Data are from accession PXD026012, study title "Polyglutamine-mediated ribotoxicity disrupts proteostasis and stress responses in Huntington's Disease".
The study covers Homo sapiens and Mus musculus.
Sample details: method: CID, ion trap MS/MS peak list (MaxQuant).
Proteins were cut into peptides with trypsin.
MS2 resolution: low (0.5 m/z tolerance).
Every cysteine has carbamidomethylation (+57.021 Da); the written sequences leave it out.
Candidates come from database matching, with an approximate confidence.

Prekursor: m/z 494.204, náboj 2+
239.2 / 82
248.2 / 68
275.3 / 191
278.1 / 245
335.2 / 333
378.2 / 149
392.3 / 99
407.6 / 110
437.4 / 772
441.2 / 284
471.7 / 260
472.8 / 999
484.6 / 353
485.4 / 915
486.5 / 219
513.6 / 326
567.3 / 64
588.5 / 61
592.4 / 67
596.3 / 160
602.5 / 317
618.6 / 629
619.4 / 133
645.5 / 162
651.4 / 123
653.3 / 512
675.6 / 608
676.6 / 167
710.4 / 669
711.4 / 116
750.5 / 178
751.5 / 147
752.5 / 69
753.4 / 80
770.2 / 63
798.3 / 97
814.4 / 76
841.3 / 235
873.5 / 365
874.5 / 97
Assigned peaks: 485.4 -> prec-H2O++ | 437.4 -> y8++ | 710.4 -> y7+ | 653.3 -> y6+ | 873.5 -> y8+ | 335.2 -> b3+ | 278.1 -> b2+ | 841.3 -> b8+ | 596.3 -> y5+ | 378.2 -> y3+ | 711.4 -> y7+ isotope | 392.3 -> b4+ | 874.5 -> y8+ isotope | 592.4 -> b6-H2O+ | 770.2 -> b7+
Best candidate: [+43.0058]-AYGGSMCAK
Assignment confidence: 85%
Theoretical neutral mass: 986.3950 Da; Matched intensity: 45%; Cleavages seen: 7 of 8; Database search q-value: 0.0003; Order not fixed by the main ion series: S5-M6